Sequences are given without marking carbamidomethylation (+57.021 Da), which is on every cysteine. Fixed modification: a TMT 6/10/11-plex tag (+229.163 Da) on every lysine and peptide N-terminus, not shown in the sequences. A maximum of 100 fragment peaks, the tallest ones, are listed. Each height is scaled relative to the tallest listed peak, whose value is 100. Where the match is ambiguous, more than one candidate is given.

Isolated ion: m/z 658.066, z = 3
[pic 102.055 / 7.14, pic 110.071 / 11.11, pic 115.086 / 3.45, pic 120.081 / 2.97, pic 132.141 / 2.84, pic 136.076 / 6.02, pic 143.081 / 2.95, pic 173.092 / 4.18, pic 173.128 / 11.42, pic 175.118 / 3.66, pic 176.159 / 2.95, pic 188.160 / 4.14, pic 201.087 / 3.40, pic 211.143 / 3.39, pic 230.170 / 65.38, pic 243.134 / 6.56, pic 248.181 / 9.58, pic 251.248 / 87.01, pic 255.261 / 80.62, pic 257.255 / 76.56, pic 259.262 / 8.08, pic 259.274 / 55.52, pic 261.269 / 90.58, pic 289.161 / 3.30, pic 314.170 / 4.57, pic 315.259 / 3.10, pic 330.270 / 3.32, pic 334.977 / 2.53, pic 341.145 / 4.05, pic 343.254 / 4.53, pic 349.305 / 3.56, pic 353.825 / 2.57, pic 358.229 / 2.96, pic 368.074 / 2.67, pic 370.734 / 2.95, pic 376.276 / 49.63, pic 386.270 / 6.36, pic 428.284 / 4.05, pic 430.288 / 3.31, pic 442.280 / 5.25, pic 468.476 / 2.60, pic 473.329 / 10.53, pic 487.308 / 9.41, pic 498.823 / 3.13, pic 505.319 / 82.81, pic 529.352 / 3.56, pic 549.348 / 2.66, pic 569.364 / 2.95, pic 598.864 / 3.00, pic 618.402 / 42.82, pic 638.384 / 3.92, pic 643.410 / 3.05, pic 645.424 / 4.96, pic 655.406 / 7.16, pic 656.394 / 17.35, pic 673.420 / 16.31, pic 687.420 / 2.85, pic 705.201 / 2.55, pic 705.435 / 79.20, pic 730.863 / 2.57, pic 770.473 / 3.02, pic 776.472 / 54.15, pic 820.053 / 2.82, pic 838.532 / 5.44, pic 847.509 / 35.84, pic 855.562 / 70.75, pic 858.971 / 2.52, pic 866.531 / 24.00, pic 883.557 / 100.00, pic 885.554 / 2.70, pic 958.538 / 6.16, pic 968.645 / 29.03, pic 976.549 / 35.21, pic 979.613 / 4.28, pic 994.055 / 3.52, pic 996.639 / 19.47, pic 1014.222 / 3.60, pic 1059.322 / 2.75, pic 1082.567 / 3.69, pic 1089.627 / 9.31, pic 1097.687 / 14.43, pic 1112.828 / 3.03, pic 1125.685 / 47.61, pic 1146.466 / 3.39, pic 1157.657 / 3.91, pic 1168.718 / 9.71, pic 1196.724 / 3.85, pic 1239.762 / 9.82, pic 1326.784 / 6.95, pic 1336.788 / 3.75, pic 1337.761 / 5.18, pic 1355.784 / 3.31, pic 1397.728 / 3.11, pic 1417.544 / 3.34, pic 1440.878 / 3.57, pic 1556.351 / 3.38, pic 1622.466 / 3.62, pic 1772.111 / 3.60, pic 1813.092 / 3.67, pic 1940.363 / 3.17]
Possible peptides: {"RVTSPLIEAASIEK": "firm"}
Elemental formula: C82[13C]8H156N20[15N]2O26
Explained intensity: 59%
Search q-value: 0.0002
From protein: Proteasome subunit alpha type (MGAL_10B062680, A0A8B6FI99)
Protein's organism: Mytilus galloprovincialis
Neutral mass: 1971.176 Da
Order not shown by the fragments: V2-S4
Labelled peaks: 376.276: y1; 505.319: y2; 618.402: y3; 705.435: y4; 776.472: y5; 847.509: y6; 976.549: y7; 1089.627: y8; 386.270: b1; 673.420: b4; 770.473: b5; 883.557: b6; 442.280: b6 2+; 996.639: b7; 498.823: b7 2+; 1125.685: b8; 1196.724: b9; 598.864: b9 2+; 487.308: y2-H2O; 687.420: y4-H2O; 958.538: y7-H2O; 569.364: b3-NH3; 655.406: b4-H2O; 656.394: b4-NH3; 866.531: b6-NH3; 979.613: b7-NH3; 1336.788: b11-H2O; 1337.761: b11-NH3; 645.424: a4; 855.562: a6; 968.645: a7; 1097.687: a8; 115.086: internal-AA-CO; 143.081: internal-AA; 173.092: internal-EA-CO; 201.087: internal-EA; 211.143: internal-PL; 243.134: internal-IE; 314.170: internal-IEA; 102.055: imm(E); 230.170: tag ion

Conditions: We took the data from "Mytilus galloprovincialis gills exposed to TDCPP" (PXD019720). Sample origin: Mytilus galloprovincialis. Sample details: run type: fraction series; material: gills; mixed conditions: control, solvent control (acetone) and TDCPP 10 µg/L at 7 and 28 days; extract: high pH reversed-phase peptide fraction; fraction: fraction 6. The protease used was trypsin. Analysis was carried out on LTQ Orbitrap Elite.